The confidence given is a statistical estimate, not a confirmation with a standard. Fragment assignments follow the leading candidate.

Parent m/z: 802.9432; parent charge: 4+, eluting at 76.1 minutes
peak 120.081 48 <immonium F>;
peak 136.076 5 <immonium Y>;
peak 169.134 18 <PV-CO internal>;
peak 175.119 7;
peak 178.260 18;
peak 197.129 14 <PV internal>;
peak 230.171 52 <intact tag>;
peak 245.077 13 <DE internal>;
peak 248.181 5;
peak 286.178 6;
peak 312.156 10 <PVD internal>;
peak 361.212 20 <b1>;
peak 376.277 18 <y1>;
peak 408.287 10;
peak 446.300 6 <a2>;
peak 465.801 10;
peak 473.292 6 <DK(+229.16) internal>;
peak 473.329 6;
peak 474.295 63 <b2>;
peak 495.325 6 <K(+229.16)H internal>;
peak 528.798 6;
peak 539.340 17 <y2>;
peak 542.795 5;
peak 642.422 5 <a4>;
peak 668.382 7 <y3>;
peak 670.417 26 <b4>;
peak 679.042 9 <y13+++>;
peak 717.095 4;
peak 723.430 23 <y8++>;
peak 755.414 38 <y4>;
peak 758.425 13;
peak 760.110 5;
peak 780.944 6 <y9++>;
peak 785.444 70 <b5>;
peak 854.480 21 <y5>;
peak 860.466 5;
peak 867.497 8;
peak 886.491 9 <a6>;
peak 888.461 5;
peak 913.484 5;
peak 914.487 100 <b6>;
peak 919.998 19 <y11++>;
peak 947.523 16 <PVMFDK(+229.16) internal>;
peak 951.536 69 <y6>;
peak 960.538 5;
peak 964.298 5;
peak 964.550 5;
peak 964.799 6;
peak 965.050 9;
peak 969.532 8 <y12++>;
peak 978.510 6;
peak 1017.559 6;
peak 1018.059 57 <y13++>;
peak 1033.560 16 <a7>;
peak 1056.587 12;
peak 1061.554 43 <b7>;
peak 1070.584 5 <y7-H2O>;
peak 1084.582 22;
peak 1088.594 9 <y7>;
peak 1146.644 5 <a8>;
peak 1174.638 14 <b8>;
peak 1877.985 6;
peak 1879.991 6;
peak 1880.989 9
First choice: (+229.16)-MLPVDEFLPVMFDK(+229.16)HPVSEYK(+229.16)
Est. probability: 99%
Not ruled out: none in contention
Mass error: +3.6 ppm; Bond coverage: 18 of 20; Measured neutral mass: 3207.744 Da

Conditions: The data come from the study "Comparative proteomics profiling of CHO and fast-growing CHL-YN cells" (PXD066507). Species: Cricetulus griseus. Sample conditions: tmt channels: CHO-K1-IgG cells, CHL-YN-IgG cells, lung tissue (triplicates); fraction: 24. Protein digestion was performed with trypsin. MS2 spectra: HCD, acquired on Orbitrap Fusion Lumos.